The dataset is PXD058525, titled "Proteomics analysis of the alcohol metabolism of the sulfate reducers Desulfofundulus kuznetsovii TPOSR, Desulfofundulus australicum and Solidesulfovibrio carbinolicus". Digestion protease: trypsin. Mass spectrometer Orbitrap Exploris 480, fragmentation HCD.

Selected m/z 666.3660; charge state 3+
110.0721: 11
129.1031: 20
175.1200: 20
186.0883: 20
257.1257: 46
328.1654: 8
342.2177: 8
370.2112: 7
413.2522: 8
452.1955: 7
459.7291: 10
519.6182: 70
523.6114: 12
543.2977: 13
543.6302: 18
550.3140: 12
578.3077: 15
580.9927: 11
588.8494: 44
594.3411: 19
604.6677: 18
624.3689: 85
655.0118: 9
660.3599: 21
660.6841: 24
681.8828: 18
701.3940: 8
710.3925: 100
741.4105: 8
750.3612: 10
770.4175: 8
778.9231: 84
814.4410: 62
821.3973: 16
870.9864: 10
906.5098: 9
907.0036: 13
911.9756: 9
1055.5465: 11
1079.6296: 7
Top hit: GQALAHGDAPPPALAEAVRR
Conf.: 0.99
Also possible: none in contention
PTMs: none
Monoisotopic mass: 1996.0603 Da
Mass error: +8.0 ppm
Matched intensity: 76%
Source protein: Histidine kinase (C3Y92_01650, A0A4P6HG38)
Location: 345-364
Residues the ladder does not order: G1-Q2, P11-R19
Fragment matches:
175.1200  y1
1079.6296  y10
588.8494  y11^2+
624.3689  y12^2+
681.8828  y13^2+
710.3925  y14^2+
778.9231  y15^2+
814.4410  y16^2+
870.9864  y17^2+
580.9927  y17^3+
906.5098  y18^2+
604.6677  y18^3+
186.0883  b2
257.1257  b3
370.2112  b4
578.3077  b6
750.3612  b8
821.3973  b9
459.7291  b10^2+
701.3940  y14-18^2+
342.2177  a4
550.3140  a6
660.3599  parent-18^3+
660.6841  parent-17^3+
110.0721  imm H
907.0036  y18^2+ M+1